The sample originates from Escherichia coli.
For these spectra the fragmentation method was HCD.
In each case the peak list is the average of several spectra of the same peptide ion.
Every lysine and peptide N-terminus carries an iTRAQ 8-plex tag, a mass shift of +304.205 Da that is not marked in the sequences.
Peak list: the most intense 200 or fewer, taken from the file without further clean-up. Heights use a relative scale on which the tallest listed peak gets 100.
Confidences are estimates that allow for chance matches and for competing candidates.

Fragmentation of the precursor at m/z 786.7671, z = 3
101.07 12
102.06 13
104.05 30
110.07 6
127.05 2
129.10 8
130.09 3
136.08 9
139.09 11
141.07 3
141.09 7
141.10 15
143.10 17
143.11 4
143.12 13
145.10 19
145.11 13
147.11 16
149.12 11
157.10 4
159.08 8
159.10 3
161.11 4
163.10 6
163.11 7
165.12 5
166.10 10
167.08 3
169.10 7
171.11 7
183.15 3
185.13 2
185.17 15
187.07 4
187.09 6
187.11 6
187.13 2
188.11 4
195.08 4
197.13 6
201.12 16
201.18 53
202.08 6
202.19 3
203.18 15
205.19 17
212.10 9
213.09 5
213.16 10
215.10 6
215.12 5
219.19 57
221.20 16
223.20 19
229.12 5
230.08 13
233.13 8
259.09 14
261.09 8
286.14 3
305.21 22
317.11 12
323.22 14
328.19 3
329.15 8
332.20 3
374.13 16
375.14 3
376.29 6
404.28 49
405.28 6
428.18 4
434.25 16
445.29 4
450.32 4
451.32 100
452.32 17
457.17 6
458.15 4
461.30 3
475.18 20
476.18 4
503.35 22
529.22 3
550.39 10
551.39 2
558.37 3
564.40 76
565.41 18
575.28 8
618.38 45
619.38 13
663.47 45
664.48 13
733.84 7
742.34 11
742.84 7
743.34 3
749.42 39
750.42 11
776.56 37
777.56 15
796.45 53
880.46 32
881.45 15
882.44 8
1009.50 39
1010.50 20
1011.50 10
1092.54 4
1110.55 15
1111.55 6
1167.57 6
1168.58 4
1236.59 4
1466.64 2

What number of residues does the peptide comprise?
16 amino acid residues.

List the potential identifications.
VVDMMETGSNDVLVIK (prob. 0.99)

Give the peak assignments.
451.32 [y1], 564.40 [y2], 796.45 [y12-H2O++], 404.28 [b1], 618.38 [b3], 663.47 [y3], 749.42 [b4], 1009.50 [b6], 776.56 [y4], 880.46 [b5], 104.05 [M immonium], 305.21 [cleaved tag], 503.35 [b2], 1010.50 [b6 M+1], 565.41 [y2 M+1], 452.32 [y1 M+1], 374.13 [int GSND], 185.17 [int VL-CO], 777.56 [y4 M+1], 881.45 [b5 M+1], 1110.55 [b7], 230.08 [int ND], 102.06 [E immonium], 664.48 [y3 M+1], 619.38 [b3 M+1], 317.11 [int SND], 750.42 [b4 M+1], 1011.50 [b6 M+2], 213.16 [int VL], 882.44 [b5 M+2], 159.08 [int TG], 261.09 [int ME], 329.15 [int NDV], 1167.57 [b8], 187.11 [int VD-CO], 405.28 [b1 M+1], 202.08 [int SN], 376.29 [a1], 1111.55 [b7 M+1], 215.10 [int VD], 1236.59 [b9-H2O], 1092.54 [b7-H2O], 1168.58 [b8 M+1], 375.14 [int GSND M+1], 328.19 [int DVL], 141.07 [int TG-H2O], 1466.64 [b11-NH3]